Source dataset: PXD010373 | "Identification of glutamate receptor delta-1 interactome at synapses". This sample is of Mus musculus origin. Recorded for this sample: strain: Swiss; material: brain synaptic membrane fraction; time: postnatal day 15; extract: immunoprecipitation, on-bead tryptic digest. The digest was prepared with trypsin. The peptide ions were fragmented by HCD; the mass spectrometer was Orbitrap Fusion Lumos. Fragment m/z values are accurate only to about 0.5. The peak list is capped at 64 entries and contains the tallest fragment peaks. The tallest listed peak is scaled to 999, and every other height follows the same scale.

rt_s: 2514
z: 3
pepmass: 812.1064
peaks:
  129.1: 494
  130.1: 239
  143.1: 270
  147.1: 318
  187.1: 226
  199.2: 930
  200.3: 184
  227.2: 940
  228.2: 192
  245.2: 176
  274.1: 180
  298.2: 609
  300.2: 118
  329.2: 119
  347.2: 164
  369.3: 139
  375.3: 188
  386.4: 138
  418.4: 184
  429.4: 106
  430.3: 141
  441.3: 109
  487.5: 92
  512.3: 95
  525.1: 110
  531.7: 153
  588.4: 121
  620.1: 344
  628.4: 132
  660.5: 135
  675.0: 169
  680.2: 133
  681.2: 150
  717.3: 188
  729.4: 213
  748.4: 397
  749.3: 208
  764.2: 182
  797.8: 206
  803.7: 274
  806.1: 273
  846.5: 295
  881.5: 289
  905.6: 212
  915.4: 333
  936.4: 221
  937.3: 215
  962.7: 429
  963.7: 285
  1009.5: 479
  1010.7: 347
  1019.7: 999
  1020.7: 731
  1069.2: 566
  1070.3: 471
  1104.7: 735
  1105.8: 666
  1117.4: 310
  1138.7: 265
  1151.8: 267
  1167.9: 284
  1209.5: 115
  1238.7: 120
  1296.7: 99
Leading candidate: LLAVNNTNLQDVRHEEAVASLK
Confidence: 0.99
Precursor error: -0.1 ppm
Share of listed intensity explained: 49%
Bond coverage: 13 of 21
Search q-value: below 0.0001
Protein match: Disks large homolog 3 (Dlg3, P70175)
Location: 296-317
Order taken from the database: T7-N8, L9-D11, V12-H14, A17-V18, S20-L21
Annotated peaks: 147.1 (y_1 +K), 347.2 (y_3 +SL), 418.4 (y_4 +A), 588.4 (y_6 +AV), 717.3 (y_7 +E), 846.5 (y_8 +E), 1238.7 (y_11 +VRH), 620.1 (y_11++), 797.8 (y_14++ +LQD), 905.6 (y_16++ +TN), 962.7 (y_17++ +N), 1019.7 (y_18++ +N), 680.2 (y_18+++), 1069.2 (y_19++ +V), 1104.7 (y_20++ +A), 227.2 (b_2 +LL), 298.2 (b_3 +A), 1009.5 (b_18++), 129.1 (y_1-H2O), 329.2 (y_3-H2O), 199.2 (a_2), 369.3 (a_4), 806.1 (prec-H2O+++)